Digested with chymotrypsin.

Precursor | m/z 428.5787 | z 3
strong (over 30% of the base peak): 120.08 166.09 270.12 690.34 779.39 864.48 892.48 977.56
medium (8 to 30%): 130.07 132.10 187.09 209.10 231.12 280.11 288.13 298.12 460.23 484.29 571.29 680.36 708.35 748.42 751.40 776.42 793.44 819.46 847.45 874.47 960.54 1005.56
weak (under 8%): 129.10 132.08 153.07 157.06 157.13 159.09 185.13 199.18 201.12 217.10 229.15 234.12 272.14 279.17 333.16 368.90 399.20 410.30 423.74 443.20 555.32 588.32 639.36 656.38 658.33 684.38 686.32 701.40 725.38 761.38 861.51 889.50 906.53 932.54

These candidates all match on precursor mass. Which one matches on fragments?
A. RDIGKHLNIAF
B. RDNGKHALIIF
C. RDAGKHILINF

B - RDNGKHALIIF.

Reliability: 0.99
Assigned peaks:
ion	m/z
immonium F	120.08
y(1)+	166.09
b(2)+	272.14
y(2)+	279.17
b(4)+	443.20
b(5)+	571.29
a(6)+	680.36
b(6)-H2O+	690.34
b(6)+	708.35
a(7)+	751.40
b(7)-H2O+	761.38
b(7)+	779.39
a(8)+	864.48
b(8)-H2O+	874.47
b(8)+	892.48
a(9)+	977.56
b(9)+	1005.56